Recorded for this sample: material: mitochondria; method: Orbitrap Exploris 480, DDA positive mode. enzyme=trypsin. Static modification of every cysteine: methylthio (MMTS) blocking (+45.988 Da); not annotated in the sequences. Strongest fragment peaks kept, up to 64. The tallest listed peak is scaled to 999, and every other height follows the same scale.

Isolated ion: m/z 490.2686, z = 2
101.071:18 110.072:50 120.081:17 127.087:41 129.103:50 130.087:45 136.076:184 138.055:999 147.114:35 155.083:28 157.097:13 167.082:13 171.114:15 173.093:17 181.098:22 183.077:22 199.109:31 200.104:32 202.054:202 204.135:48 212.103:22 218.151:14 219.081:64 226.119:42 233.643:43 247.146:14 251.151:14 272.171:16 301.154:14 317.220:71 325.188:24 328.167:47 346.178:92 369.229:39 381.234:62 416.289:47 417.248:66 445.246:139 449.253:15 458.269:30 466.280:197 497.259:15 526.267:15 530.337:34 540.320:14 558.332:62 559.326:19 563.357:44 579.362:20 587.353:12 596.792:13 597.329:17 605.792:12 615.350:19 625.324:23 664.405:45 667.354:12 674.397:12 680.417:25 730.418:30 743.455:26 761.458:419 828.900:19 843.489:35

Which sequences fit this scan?
AM(+15.99)PTFVLGK
Posterior probability: 0.99

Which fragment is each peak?
147.114: y1
204.135: y2
317.220: y3
416.289: y4
563.357: y5
664.405: y6
761.458: y7
381.234: y7^2
219.081: b2
129.103: y1-18
130.087: y1-17
743.455: y7-18
155.083: b2-64
458.269: parent-64^2
328.167: int(PTF-18)
346.178: int(PTF)
417.248: int(FVLG)
445.246: int(PTFV)
558.332: int(PTFVL)
615.350: int(PTFVLG)
120.081: immonium F

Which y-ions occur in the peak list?
y1, y2, y3, y4, y5, y6 and y7.

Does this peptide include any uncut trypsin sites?
The peptide contains none.